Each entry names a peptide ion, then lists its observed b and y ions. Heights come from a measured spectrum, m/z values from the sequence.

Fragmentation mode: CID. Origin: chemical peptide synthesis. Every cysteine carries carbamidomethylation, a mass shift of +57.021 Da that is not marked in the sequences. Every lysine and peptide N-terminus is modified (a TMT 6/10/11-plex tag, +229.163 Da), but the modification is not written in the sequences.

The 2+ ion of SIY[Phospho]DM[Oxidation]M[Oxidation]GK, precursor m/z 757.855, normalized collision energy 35
(788.3429, 1.000) <b_4+>
(727.3680, 0.790) <y_4+>
(433.2972, 0.110) <y_2+>
(317.2022, 0.090) <b_1+>
(599.7580, 0.090) <y_7++>
(1198.5087, 0.090) <y_7+>
(673.3160, 0.080) <b_3+>
(376.2757, 0.070) <y_1+>
(1085.4246, 0.070) <y_6+>
(430.2863, 0.060) <b_2+>
(1082.4137, 0.060) <b_6+>
(580.3326, 0.050) <y_3+>
(935.3783, 0.050) <b_5+>
(1139.4352, 0.050) <b_7+>
(842.3950, 0.040) <y_5+>

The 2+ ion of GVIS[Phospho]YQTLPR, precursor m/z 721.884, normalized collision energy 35
(777.4254, 1.000) <y_6+>
(272.1717, 0.360) <y_2+>
(486.3035, 0.330) <y_4+>
(386.2601, 0.300) <b_2+>
(499.3441, 0.280) <b_3+>
(957.4644, 0.270) <b_6+>
(385.2558, 0.240) <y_3+>
(614.3621, 0.210) <y_5+>
(1171.5962, 0.170) <b_8+>
(666.3425, 0.150) <b_4+>
(944.4237, 0.140) <y_7+>
(1057.5078, 0.100) <y_8+>
(287.1917, 0.090) <b_1+>
(472.7155, 0.080) <y_7++>
(1058.5121, 0.080) <b_7+>
(829.4058, 0.060) <b_5+>
(1268.6489, 0.050) <b_9+>
(529.2575, 0.030) <y_8++>
(1156.5762, 0.030) <y_9+>
(578.7917, 0.020) <y_9++>

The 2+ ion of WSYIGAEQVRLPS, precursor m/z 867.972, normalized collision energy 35
(710.3828, 1.000) <b_10++>
(956.5160, 0.750) <y_9+>
(1319.6954, 0.600) <y_12+>
(666.3448, 0.510) <b_3+>
(779.4290, 0.500) <b_4+>
(836.4504, 0.500) <b_5+>
(766.9248, 0.420) <b_11++>
(1036.5302, 0.390) <b_7+>
(1069.6000, 0.390) <y_10+>
(815.4512, 0.340) <b_12++>
(699.4148, 0.300) <y_6+>
(907.4875, 0.260) <b_6+>
(503.2816, 0.250) <b_2+>
(1232.6633, 0.250) <y_11+>
(416.2495, 0.240) <b_1+>
(1164.5887, 0.210) <b_8+>
(1263.6571, 0.150) <b_9+>
(828.4574, 0.130) <y_7+>
(899.4945, 0.130) <y_8+>
(472.2878, 0.080) <y_4+>
(571.3562, 0.070) <y_5+>
(1419.7582, 0.030) <b_10+>
(350.2110, 0.020) <y_6++>
(660.3513, 0.020) <y_12++>
(1532.8423, 0.020) <b_11+>
(316.1867, 0.010) <y_3+>
(414.7323, 0.010) <y_7++>
(616.8353, 0.010) <y_11++>

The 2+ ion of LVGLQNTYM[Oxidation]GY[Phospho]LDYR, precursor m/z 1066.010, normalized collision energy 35
(338.1823, 1.000) <y_2+>
(1793.8383, 0.980) <b_13+>
(1013.3798, 0.510) <y_7+>
(740.4868, 0.430) <b_5+>
(442.3227, 0.340) <b_2+>
(612.4282, 0.330) <b_4+>
(854.5297, 0.320) <b_6+>
(1118.6407, 0.270) <b_8+>
(1689.6979, 0.270) <y_13+>
(955.5774, 0.260) <b_7+>
(866.3444, 0.250) <y_6+>
(343.2543, 0.230) <b_1+>
(499.3441, 0.230) <b_3+>
(1391.5337, 0.230) <y_10+>
(1265.6761, 0.210) <b_9+>
(1176.4431, 0.150) <y_8+>
(1277.4908, 0.140) <y_9+>
(1788.7662, 0.140) <y_14+>
(453.2092, 0.100) <y_3+>
(566.2933, 0.090) <y_4+>
(1565.7273, 0.090) <b_11+>
(1632.6764, 0.090) <y_12+>
(894.8868, 0.080) <y_14++>
(1678.8113, 0.070) <b_12+>
(1956.9016, 0.070) <b_14+>
(809.3229, 0.050) <y_5+>
(816.8419, 0.050) <y_12++>
(845.3525, 0.050) <y_13++>
(760.2998, 0.040) <y_11++>
(1322.6976, 0.040) <b_10+>
(588.7252, 0.030) <y_8++>
(507.1935, 0.010) <y_7++>
(696.2705, 0.010) <y_10++>

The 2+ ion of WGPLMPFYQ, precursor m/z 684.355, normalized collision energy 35
(554.2609, 1.000) <y_4+>
(814.4483, 0.990) <b_5+>
(1058.5695, 0.130) <b_7+>
(1221.6328, 0.130) <b_8+>
(310.1397, 0.080) <y_2+>
(416.2495, 0.030) <b_1+>
(473.2710, 0.020) <b_2+>
(952.4597, 0.020) <y_8+>
(895.4382, 0.010) <y_7+>

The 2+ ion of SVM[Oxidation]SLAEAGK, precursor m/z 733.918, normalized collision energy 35
(504.3343, 1.000) <y_3+>
(704.4140, 0.667) <y_5+>
(416.2707, 0.333) <b_2+>
(433.2972, 0.333) <y_2+>
(633.3769, 0.333) <y_4+>
(763.4221, 0.333) <b_5+>
(963.5018, 0.333) <b_7+>

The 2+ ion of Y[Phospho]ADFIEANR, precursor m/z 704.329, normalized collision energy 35
(659.2639, 1.000) <b_3+>
(749.3940, 0.940) <y_6+>
(1048.4590, 0.390) <b_6+>
(919.4164, 0.270) <b_5+>
(360.1990, 0.250) <y_3+>
(806.3323, 0.200) <b_4+>
(489.2416, 0.160) <y_4+>
(1233.5391, 0.130) <b_8+>
(602.3256, 0.090) <y_5+>
(935.4581, 0.090) <y_8+>
(1119.4961, 0.090) <b_7+>
(473.1999, 0.080) <b_1+>
(544.2370, 0.040) <b_2+>
(864.4210, 0.040) <y_7+>
(289.1619, 0.020) <y_2+>

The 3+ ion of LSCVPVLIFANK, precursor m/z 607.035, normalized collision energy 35
(490.3187, 1.000) <y_2+>
(561.3558, 0.660) <y_3+>
(708.4242, 0.620) <y_4+>
(998.5906, 0.320) <b_7+>
(376.2757, 0.240) <y_1+>
(689.3854, 0.220) <b_4+>
(885.5065, 0.180) <b_6+>
(354.7157, 0.160) <y_4++>
(1111.6747, 0.140) <b_8+>
(821.5082, 0.100) <y_5+>
(411.2578, 0.080) <y_5++>
(467.7998, 0.060) <y_6++>
(565.8604, 0.060) <y_8++>
(590.3170, 0.040) <b_3+>

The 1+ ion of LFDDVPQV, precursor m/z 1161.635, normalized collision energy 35
(720.3766, 1.000) <b_4+>
(819.3883, 0.960) <y_7+>
(605.3496, 0.170) <b_3+>
(1044.5563, 0.100) <b_7+>
(490.3227, 0.030) <b_2+>
(343.1976, 0.020) <y_3+>
(916.4977, 0.020) <b_6+>

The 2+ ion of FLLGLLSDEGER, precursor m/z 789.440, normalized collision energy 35
(490.2256, 1.000) <y_4+>
(1088.5582, 0.870) <y_10+>
(975.4742, 0.380) <y_9+>
(377.2386, 0.300) <b_1+>
(603.4067, 0.300) <b_3+>
(773.5123, 0.250) <b_5+>
(1201.6423, 0.250) <y_11+>
(886.5963, 0.240) <b_6+>
(361.1830, 0.170) <y_3+>
(1217.6979, 0.140) <b_9+>
(660.4282, 0.130) <b_4+>
(692.2845, 0.110) <y_6+>
(805.3687, 0.090) <y_7+>
(918.4527, 0.080) <y_8+>
(973.6284, 0.050) <b_7+>
(1403.7620, 0.050) <b_11+>
(605.2526, 0.040) <y_5+>
(1274.7194, 0.020) <b_10+>
(304.1616, 0.010) <y_2+>

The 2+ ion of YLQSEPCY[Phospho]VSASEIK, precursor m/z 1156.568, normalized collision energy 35
(850.4508, 1.000) <b_5+>
(1462.6851, 0.500) <y_10+>
(634.3762, 0.390) <b_3+>
(863.5035, 0.270) <y_6+>
(376.2757, 0.260) <y_1+>
(721.4082, 0.220) <b_4+>
(1365.6323, 0.220) <y_9+>
(506.3176, 0.210) <b_2+>
(393.2336, 0.200) <b_1+>
(489.3598, 0.200) <y_2+>
(705.4344, 0.200) <y_4+>
(776.4716, 0.130) <y_5+>
(618.4024, 0.110) <y_3+>
(1678.7596, 0.110) <y_12+>
(962.5720, 0.100) <y_7+>
(1449.6323, 0.100) <b_9+>
(1591.7277, 0.080) <y_11+>
(947.5035, 0.060) <b_6+>
(1806.8182, 0.050) <y_13+>
(1823.7760, 0.050) <b_13+>
(1350.5638, 0.040) <b_8+>
(1919.9023, 0.040) <y_14+>
(731.8462, 0.030) <y_10++>
(1205.6017, 0.030) <y_8+>
(796.3674, 0.020) <y_11++>
(903.9128, 0.020) <y_13++>
(960.4548, 0.020) <y_14++>
(1607.7014, 0.020) <b_11+>
(1936.8601, 0.020) <b_14+>
(683.3198, 0.010) <y_9++>
(839.8835, 0.010) <y_12++>

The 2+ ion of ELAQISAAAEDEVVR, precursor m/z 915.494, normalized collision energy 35
(1046.5112, 1.000) <y_10+>
(671.3926, 0.980) <b_4+>
(784.4766, 0.630) <b_5+>
(502.2984, 0.510) <y_4+>
(1159.5953, 0.480) <y_11+>
(543.3340, 0.450) <b_3+>
(1328.6896, 0.400) <b_11+>
(1358.6910, 0.390) <y_13+>
(359.2128, 0.360) <b_1+>
(472.2969, 0.360) <b_2+>
(1013.5829, 0.320) <b_8+>
(871.5087, 0.300) <b_6+>
(1471.7751, 0.270) <y_14+>
(959.4792, 0.260) <y_9+>
(888.4421, 0.250) <y_8+>
(1287.6539, 0.250) <y_12+>
(617.3253, 0.210) <y_5+>
(817.4050, 0.210) <y_7+>
(942.5458, 0.210) <b_7+>
(1084.6200, 0.180) <b_9+>
(1213.6626, 0.160) <b_10+>
(1655.8689, 0.130) <b_14+>
(1457.7322, 0.110) <b_12+>
(444.7247, 0.090) <y_8++>
(373.2558, 0.080) <y_3+>
(746.3679, 0.080) <y_6+>
(1556.8005, 0.080) <b_13+>
(644.3306, 0.040) <y_12++>

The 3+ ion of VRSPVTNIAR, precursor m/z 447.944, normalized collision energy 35
(492.2954, 1.000) <b_7++>
(584.3560, 0.830) <b_9++>
(548.8375, 0.760) <b_8++>
(574.3307, 0.660) <y_5+>
(243.1735, 0.530) <b_2++>
(770.4519, 0.350) <y_7+>
(175.1190, 0.320) <y_1+>
(286.6895, 0.250) <b_3++>
(473.2831, 0.180) <y_4+>
(384.7501, 0.110) <b_5++>
(359.2401, 0.100) <y_3+>
(435.2740, 0.100) <b_6++>
(329.2386, 0.090) <b_1+>
(246.1561, 0.070) <y_2+>
(673.3992, 0.070) <y_6+>
(857.4839, 0.070) <y_8+>
(983.5836, 0.070) <b_7+>
(385.7296, 0.060) <y_7++>
(429.2456, 0.060) <y_8++>
(287.6690, 0.030) <y_5++>
(335.2159, 0.030) <b_4++>
(485.3397, 0.030) <b_2+>
(507.2962, 0.020) <y_9++>
(572.3718, 0.010) <b_3+>

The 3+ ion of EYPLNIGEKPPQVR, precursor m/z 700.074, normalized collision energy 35
(751.9346, 1.000) <b_9++>
(596.3515, 0.862) <y_5+>
(788.9722, 0.828) <y_12++>
(477.3083, 0.707) <y_6++>
(962.5508, 0.707) <b_13++>
(870.5039, 0.655) <y_13++>
(522.2761, 0.552) <b_2+>
(683.9039, 0.431) <y_10++>
(359.2128, 0.328) <b_1+>
(846.4559, 0.328) <b_5+>
(913.0167, 0.328) <b_12++>
(1139.6735, 0.293) <y_8+>
(1145.6040, 0.293) <b_8+>
(570.3403, 0.241) <y_8++>
(732.4130, 0.241) <b_4+>
(626.8824, 0.207) <y_9++>
(959.5400, 0.155) <b_6+>
(953.6094, 0.138) <y_6+>
(619.3289, 0.121) <b_3+>
(740.4459, 0.121) <y_11++>
(499.2987, 0.103) <y_4+>
(541.8296, 0.086) <y_7++>
(800.4610, 0.086) <b_10++>
(274.1874, 0.034) <y_2+>
(402.2459, 0.034) <y_3+>
(848.9874, 0.034) <b_11++>
(1016.5614, 0.034) <b_7+>
(1082.6520, 0.034) <y_7+>
(1366.8004, 0.034) <y_10+>
(1252.7574, 0.017) <y_9+>
(1502.8619, 0.017) <b_9+>
(1576.9373, 0.017) <y_12+>